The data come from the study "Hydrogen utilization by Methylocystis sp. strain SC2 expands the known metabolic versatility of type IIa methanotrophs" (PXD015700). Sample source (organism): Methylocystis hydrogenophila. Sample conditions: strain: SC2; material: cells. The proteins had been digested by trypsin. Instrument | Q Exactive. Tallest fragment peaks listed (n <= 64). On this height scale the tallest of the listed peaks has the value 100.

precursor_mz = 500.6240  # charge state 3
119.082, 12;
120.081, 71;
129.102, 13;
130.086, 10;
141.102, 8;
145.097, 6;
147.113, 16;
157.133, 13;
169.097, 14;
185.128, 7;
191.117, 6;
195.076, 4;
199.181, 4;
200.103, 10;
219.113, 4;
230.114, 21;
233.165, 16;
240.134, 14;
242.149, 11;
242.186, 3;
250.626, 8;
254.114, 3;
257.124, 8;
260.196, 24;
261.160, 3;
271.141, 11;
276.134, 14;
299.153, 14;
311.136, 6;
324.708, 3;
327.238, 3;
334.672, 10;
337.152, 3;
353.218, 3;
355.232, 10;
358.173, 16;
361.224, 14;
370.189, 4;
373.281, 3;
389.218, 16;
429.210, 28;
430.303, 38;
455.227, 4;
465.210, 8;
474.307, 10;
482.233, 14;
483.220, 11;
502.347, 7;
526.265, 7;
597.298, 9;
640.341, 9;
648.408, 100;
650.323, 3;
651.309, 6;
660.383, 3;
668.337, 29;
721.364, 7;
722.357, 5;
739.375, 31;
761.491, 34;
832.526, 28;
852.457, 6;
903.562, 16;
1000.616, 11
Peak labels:
147.113 y1 +K
260.196 y2 +L
373.281 y3 +L
430.303 y4 +G
648.408 y6 +FA
324.708 y6^2
761.491 y7 +L
832.526 y8 +A
903.562 y9 +A
1000.616 y10 +P
230.114 b2 +TQ
358.173 b3 +Q
429.210 b4 +A
597.298 b6 +AP
668.337 b7 +A
739.375 b8 +A
852.457 b9 +L
129.102 y1-H2O
130.086 y1-NH3
242.186 y2-H2O
482.233 b5-H2O
483.220 b5-NH3
650.323 b7-H2O
651.309 b7-NH3
721.364 b8-H2O
640.341 a7
141.102 int(AP-CO)
157.133 int(AL-CO)
169.097 int(AP)
185.128 int(AL)
191.117 int(FA-CO)
200.103 int(QA)
219.113 int(FA)
233.165 int(LF-CO)
240.134 int(AAP)
242.149 int(AGL)
257.124 int(QQ)
261.160 int(LF)
271.141 int(QAA)
276.134 int(FAG)
353.218 int(PAAL)
355.232 int(AGLL)
389.218 int(LFAG)
120.081 F immonium
Top hit: TQQAAPAALFAGLLK (very strong)
Modifications: none; Molecular formula: C69H114N18O19; Monoisotopic mass: 1498.8508 Da; Precursor mass error: -0.4 ppm; Backbone bonds with an ion: 12 of 14; Measured neutral mass: 1498.850 Da